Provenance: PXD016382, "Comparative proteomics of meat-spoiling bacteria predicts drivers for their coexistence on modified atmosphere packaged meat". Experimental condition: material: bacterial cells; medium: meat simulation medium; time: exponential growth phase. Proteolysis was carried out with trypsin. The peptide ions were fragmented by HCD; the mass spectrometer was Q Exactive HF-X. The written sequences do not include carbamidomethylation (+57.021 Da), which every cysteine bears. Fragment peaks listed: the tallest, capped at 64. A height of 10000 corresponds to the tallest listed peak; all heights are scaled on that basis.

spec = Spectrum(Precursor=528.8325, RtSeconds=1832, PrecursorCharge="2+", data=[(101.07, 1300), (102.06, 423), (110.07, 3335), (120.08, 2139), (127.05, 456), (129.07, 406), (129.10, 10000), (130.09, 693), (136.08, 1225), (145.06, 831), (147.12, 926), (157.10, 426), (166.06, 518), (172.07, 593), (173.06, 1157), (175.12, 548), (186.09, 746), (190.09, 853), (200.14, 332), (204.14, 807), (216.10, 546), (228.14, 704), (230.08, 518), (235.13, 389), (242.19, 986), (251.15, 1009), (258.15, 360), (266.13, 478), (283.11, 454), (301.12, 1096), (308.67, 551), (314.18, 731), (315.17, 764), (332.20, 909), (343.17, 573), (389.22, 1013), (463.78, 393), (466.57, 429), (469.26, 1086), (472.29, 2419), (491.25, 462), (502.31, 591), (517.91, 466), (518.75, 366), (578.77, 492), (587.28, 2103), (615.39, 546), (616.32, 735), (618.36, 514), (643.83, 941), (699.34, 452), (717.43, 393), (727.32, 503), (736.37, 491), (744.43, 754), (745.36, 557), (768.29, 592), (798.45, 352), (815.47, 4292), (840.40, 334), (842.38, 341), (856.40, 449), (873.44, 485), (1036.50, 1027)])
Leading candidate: IKAEIINQK [very high, 99%]
Mods: none
Precursor error: +15.7 ppm
Explained intensity: 41%
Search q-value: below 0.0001
Stretches of unproven order: N7-Q8
Fragment annotation: y1 +K = 147.12, y3 +NQ = 389.22, y4 +I = 502.31, y5 +I = 615.39, y6 +E = 744.43, y7 +A = 815.47, y8 2+ +K = 472.29, b2 +IK = 242.19, y1-H2O = 129.10, y1-NH3 = 130.09, y2-NH3 = 258.15, y7-NH3 = 798.45, y8-NH3 2+ = 463.78, imm(Q) = 101.07, imm(E) = 102.06